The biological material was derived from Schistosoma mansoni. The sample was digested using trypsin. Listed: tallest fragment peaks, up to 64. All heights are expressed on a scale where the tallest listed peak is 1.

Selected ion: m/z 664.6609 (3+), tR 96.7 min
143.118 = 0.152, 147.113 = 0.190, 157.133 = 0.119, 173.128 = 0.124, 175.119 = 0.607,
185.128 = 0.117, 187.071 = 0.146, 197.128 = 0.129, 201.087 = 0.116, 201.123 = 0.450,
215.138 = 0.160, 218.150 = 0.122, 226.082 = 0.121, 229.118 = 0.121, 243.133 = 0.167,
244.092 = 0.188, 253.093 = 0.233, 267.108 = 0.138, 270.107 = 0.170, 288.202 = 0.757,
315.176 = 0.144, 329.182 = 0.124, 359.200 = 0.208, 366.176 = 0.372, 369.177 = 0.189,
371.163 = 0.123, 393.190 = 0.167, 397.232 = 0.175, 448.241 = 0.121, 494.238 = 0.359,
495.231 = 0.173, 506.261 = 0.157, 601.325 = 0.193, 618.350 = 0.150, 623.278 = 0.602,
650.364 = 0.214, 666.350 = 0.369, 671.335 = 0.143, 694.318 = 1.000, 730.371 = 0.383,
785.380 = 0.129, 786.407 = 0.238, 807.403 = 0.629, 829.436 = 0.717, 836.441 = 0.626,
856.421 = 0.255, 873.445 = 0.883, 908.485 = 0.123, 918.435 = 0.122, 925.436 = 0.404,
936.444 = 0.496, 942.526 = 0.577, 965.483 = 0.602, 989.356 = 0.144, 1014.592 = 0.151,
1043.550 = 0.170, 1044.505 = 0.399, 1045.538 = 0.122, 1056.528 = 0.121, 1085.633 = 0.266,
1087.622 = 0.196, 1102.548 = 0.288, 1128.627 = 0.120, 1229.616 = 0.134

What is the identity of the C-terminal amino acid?
Arginine, i.e. R.

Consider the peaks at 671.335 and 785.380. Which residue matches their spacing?
The residue mass of asparagine (N) is 114.043, which matches the gap of 114.045.

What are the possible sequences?
KDLENANASLELAETSMR
ID confidence: high

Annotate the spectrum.
- y1, 175.119
- y3, 393.190
- y4, 494.238
- y5, 623.278
- y6, 694.318
- y7, 807.403
- y8, 936.444
- b6, 671.335
- b7, 785.380
- b8, 856.421
- b10, 1056.528
- y8-18, 918.435
- b9-18, 925.436

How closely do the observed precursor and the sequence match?
Theory gives m/z 664.6616; the error is then -1.1 ppm.

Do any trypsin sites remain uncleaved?
Cleavage did not occur after K1; the total is 1.

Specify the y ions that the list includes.
y1, y3, y4, y5, y6, y7 and y8.